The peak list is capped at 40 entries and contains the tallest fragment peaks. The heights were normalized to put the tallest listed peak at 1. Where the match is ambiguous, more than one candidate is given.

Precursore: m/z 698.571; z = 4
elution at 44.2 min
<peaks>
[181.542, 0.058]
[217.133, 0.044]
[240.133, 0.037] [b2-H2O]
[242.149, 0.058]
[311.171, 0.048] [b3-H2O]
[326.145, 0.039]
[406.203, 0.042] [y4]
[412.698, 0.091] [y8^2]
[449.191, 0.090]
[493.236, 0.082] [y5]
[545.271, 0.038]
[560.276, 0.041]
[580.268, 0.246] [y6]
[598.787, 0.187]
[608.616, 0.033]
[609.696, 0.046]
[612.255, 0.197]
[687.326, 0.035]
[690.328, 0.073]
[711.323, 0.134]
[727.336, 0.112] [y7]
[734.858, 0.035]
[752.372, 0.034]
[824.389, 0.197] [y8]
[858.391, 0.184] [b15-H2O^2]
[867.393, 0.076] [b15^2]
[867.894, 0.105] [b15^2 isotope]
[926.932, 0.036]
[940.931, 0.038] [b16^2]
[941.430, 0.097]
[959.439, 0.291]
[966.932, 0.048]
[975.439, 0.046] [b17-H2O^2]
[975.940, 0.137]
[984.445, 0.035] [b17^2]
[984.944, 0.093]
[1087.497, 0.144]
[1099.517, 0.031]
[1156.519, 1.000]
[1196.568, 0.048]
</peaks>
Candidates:
#1 EKAM[+15.9949]TDTFTLQAHDQFSPFSSSSGR - high
Formula: C119H179N33O43S; Monoisotopic mass: 2790.2555 Da; Explained intensity: 30%; Protein: Methylcrotonoyl-CoA carboxylase subunit alpha, mitochondrial (MCCC1, Q96RQ3); Residues: 519-543; Organism: Homo sapiens

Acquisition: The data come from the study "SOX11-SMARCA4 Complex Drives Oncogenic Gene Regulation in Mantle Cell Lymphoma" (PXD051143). The sample analysed here came from Homo sapiens. Sample details: strain: JVM2; material: nuclear protein extract; genotype: BioID2-SOX11 fusion; treatment: doxycycline 0.1 ug/mL and biotin 50 uM; time: 24 h; extract: streptavidin pull-down of biotinylated proteins. Protease used: trypsin. Instrument: Orbitrap Fusion Lumos; fragmentation: HCD.